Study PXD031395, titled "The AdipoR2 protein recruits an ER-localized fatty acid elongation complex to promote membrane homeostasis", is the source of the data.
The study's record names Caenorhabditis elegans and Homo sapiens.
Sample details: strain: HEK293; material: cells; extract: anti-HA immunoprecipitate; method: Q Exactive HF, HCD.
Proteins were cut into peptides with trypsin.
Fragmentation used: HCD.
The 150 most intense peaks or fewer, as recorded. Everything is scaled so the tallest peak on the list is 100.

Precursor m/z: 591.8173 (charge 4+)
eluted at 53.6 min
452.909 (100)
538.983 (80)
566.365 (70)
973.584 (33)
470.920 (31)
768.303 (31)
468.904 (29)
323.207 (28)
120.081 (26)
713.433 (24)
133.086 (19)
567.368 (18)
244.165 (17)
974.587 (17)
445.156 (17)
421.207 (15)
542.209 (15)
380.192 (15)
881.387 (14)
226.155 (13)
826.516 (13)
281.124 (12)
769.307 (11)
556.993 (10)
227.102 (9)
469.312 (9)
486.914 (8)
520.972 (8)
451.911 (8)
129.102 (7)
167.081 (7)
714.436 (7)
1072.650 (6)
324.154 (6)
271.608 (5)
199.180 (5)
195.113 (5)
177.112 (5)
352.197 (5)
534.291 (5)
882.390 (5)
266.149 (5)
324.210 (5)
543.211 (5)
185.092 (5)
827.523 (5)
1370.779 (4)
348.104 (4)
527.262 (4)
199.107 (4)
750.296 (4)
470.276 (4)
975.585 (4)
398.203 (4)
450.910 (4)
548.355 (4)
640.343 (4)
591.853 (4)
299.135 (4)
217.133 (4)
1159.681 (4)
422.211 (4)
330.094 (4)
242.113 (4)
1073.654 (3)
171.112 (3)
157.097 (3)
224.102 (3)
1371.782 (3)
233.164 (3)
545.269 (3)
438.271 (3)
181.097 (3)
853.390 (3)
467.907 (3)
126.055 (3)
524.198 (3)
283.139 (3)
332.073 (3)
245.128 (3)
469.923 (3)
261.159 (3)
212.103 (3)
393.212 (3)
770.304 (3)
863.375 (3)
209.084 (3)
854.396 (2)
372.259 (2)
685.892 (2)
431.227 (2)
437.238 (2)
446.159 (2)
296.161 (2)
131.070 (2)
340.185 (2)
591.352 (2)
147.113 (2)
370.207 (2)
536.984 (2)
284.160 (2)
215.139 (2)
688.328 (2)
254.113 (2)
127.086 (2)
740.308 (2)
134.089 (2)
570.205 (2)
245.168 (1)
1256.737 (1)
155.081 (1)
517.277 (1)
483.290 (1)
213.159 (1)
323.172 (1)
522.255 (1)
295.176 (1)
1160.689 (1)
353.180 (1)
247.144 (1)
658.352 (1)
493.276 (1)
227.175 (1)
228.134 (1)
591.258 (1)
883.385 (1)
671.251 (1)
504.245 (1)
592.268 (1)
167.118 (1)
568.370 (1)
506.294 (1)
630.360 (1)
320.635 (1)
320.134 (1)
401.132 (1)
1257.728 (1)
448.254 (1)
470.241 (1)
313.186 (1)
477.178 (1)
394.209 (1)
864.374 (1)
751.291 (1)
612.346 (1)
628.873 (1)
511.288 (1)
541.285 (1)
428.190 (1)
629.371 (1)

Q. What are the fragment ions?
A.
147.11: y1
244.17: y2
372.26: y3
469.31: y4
566.37: y5
713.43: y6
826.52: y7
973.58: y8
1072.65: y9
1159.68: y10
1256.74: y11
628.87: y11^2
1370.78: y13
685.89: y13^2
199.11: b2
348.10: b3
445.16: b4
542.21: b5
768.30: b7
881.39: b8
129.10: y1-H2O
226.16: y2-H2O
181.10: b2-H2O
330.09: b3-H2O
524.20: b5-H2O
750.30: b7-H2O
863.38: b8-H2O
171.11: a2
740.31: a7
853.39: a8
212.10: int(GGP)
224.10: int(GPS-H2O)
228.13: int(LGG)
242.11: int(GPS)
266.15: int(PSV-H2O)
284.16: int(PSV)
299.14: int(GGPS)
323.21: int(PPK)
324.15: int(PPE)
340.19: int(PEL)
421.21: int(PPPE)
431.23: int(PSVF)
437.24: int(PPEL)
470.28: int(FPPK)
534.29: int(PPPEL)
120.08: imm(F)
245.17: y2+i
324.21: int(PPK)+i
422.21: int(PPPE)+i
446.16: b4+i
543.21: b5+i
567.37: y5+i
568.37: y5+2i
629.37: y11^2+i
714.44: y6+i
769.31: b7+i
770.30: b7+2i
827.52: y7+i
854.40: a8+i
864.37: b8-H2O+i
882.39: b8+i
974.59: y8+i
975.59: y8+2i
1073.65: y9+i
1160.69: y10+i
1371.78: y13+i

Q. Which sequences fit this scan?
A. PTC[Methylthio]PPPELLGGPSVFIFPPKPK
Assignment confidence: almost certain, 99%

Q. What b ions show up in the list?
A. b2, b3, b4, b5, b7 and b8.

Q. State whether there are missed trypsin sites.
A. There are none.

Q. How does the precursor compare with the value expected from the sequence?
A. A theoretical m/z of 591.8178 puts the error at -0.9 ppm.